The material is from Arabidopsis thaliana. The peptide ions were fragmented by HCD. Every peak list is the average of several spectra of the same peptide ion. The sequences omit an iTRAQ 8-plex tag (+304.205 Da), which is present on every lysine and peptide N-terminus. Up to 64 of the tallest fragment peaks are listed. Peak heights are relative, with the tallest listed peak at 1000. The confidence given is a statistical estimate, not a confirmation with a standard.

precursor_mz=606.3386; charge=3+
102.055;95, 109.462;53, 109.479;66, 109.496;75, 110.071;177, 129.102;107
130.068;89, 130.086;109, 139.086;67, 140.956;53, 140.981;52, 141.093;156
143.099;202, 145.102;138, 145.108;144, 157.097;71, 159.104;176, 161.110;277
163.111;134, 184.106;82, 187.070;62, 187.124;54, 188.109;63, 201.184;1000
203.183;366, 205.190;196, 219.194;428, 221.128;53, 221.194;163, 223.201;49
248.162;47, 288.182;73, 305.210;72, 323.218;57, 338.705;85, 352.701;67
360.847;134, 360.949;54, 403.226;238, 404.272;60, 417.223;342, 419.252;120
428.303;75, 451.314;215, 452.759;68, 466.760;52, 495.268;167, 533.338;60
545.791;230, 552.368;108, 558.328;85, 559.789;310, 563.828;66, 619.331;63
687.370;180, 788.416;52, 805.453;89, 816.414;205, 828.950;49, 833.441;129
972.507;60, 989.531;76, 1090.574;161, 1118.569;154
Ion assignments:
ion	m/z
y1	451.314
y2	552.368
b1	419.252
b2^2	288.182
b3^2	352.701
b4	833.441
b4^2	417.223
b5^2	466.760
b6	989.531
b6^2	495.268
b7	1118.569
b7^2	559.789
b2-NH3	558.328
b3-NH3	687.370
b4-NH3	816.414
b6-NH3	972.507
a4	805.453
a7	1090.574
immonium E	102.055
intact tag	305.210
ID: NREEVGEFTK
Conf.: very strong, 99%
Modified residues: only the fixed ones
Chemical formula: C65[13C]14H129N21[15N]2O25
Theoretical neutral mass: 1815.9940 Da
Bond coverage: 9 of 9
Taxon: Arabidopsis thaliana
Stretches of unproven order: none